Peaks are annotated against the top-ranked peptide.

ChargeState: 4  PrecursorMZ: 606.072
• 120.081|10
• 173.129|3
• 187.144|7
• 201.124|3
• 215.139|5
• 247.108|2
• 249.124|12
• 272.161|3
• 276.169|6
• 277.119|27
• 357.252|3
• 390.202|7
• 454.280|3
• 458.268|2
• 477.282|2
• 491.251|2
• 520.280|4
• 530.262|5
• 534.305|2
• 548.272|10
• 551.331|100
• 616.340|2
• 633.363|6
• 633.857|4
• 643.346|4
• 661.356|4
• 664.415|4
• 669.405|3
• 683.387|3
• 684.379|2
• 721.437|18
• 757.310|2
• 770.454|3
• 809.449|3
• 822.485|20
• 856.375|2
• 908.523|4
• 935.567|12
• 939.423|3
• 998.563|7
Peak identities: y7+ = 809.449; y8+ +V = 908.523; y12++ = 633.857; y13++ +V = 683.387; b8+ = 757.310; b9+ +V = 856.375; b10-H2O+ = 939.423
Ranked matches:
#1 STSEHSAGVTVVTSAVVELHSPVK - 90%
Elemental formula: C104H173N29O37 | Calculated mass: 2420.2547 Da | Explained intensity: 6% | Cleavages seen: 6 of 23 | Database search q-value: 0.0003 | Species: Gallus gallus

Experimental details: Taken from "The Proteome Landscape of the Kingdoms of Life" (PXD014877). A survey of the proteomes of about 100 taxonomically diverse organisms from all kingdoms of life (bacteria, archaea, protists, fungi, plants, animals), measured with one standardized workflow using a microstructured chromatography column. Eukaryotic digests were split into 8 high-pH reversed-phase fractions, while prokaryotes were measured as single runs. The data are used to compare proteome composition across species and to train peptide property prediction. Conditions of this sample: organism: Gallus gallus; fraction: high-pH fraction 7. Protease: trypsin. Spectra were acquired by HCD fragmentation; the instrument was Q Exactive.